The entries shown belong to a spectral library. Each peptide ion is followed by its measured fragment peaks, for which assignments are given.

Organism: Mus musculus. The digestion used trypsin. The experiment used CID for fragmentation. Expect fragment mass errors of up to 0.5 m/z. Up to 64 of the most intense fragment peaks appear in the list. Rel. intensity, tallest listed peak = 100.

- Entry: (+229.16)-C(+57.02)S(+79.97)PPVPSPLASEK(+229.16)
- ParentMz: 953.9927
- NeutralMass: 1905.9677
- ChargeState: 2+
[362.1, 5] [a1]
[368.1, 9]
[376.2, 7] [y1]
[390.1, 5] [b1]
[458.5, 9]
[459.2, 67] [b2-H3PO4]
[460.1, 7] [b2-H3PO4 isotope]
[477.2, 3]
[557.0, 15] [b2]
[592.1, 3] [y3]
[661.1, 3]
[662.9, 5]
[752.2, 7] [b5-H3PO4]
[770.2, 3]
[784.7, 4]
[825.9, 3]
[846.1, 3]
[848.4, 3]
[850.2, 16] [b5]
[851.4, 3]
[856.2, 26]
[859.5, 97]
[862.2, 3]
[873.4, 12] [y6]
[875.6, 4]
[883.0, 4]
[888.8, 11]
[890.5, 4]
[894.6, 3]
[896.0, 13]
[913.6, 10]
[914.3, 11]
[915.3, 7]
[916.2, 3]
[917.9, 3]
[921.3, 36]
[924.7, 3]
[925.4, 3]
[927.5, 4]
[929.6, 24]
[930.9, 3]
[934.6, 5]
[936.1, 9]
[937.1, 6]
[937.9, 4]
[939.4, 4]
[942.1, 5]
[944.8, 8] [precursor-H2O++]
[989.4, 3]
[1016.1, 4]
[1057.5, 24] [y8]
[1058.5, 10] [y8 isotope]
[1075.3, 3]
[1081.2, 3]
[1098.5, 3]
[1114.0, 3]
[1146.6, 6] [b9-H3PO4]
[1253.5, 5] [y10]
[1332.7, 4] [y11-H2O]
[1350.0, 3]
[1350.6, 100] [y11]
[1351.7, 49] [y11 isotope]
[1353.1, 4]
[1434.5, 3]
//
Est. probability: 99%